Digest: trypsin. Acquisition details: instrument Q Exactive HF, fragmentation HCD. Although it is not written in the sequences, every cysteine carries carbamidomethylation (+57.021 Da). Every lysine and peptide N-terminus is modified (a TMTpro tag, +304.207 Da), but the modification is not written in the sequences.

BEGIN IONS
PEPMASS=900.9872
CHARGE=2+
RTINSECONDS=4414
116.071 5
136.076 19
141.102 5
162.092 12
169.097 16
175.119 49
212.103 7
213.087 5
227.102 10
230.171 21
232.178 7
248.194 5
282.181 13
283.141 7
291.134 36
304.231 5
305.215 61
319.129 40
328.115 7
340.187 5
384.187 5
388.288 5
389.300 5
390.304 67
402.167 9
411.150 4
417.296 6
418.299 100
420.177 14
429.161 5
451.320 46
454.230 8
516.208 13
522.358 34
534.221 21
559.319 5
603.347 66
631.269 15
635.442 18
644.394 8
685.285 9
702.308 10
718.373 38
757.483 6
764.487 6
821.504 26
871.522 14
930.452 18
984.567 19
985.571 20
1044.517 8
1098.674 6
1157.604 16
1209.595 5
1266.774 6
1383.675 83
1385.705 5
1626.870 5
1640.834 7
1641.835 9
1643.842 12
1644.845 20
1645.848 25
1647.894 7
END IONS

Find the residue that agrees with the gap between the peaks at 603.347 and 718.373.
The observed gap, 115.026, agrees with the residue mass of aspartate (D), 115.027.

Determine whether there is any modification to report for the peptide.
Modifications to report: none.

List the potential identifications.
IPELNPDDTLVDR [0.99]

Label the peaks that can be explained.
{"175.12": "y1", "305.22": "intact tag", "328.12": "internal PDD", "340.19": "internal PEL", "390.30": "a1", "418.30": "b1", "429.16": "internal PDDT", "454.23": "internal PELN", "603.35": "y5", "644.39": "b3", "718.37": "y6", "757.48": "b4", "871.52": "b5", "930.45": "y8", "1383.68": "y12", "1626.87": "b12"}

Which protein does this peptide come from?
Uncharacterized protein T5M16.14 (T5M16.14, Q9CAQ1), residues 384 to 396; number of other genes with the same peptide: 4.

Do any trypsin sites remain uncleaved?
No missed sites.

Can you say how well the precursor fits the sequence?
Error +0.5 ppm vs. calculated m/z 900.9868.

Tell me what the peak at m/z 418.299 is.
The ion at m/z 418.299 is b1, corresponding to the first residue (I), charge 1+.